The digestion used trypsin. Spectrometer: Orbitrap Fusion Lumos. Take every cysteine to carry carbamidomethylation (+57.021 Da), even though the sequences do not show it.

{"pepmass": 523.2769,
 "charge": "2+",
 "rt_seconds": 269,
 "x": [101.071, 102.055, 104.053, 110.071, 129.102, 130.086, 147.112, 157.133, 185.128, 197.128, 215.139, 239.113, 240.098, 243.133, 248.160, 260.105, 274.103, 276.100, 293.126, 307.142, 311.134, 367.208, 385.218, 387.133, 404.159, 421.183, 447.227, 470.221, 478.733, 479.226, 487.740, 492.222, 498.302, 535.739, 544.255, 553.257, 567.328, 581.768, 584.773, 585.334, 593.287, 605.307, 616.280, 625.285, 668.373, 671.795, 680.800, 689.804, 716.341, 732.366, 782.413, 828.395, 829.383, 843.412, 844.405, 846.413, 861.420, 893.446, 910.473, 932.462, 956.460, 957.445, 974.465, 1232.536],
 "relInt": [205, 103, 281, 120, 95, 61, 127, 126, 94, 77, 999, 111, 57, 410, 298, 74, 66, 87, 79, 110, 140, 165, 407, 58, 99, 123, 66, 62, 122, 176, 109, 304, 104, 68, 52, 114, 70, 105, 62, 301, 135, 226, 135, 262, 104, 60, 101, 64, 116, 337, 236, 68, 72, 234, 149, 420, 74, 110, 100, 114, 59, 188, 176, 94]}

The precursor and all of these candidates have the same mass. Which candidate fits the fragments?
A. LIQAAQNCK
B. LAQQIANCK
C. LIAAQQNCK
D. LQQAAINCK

Chosen: B (LAQQIANCK).

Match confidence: 0.99
Labelled peaks: {"101.071": "Q immonium", "129.102": "y1-H2O", "130.086": "y1-NH3", "147.112": "y1", "157.133": "a2", "185.128": "b2", "307.142": "y2", "404.159": "y3-NH3", "421.183": "y3", "492.222": "y4", "605.307": "y5", "716.341": "y6-NH3", "844.405": "y7-NH3", "861.420": "y7", "932.462": "y8"}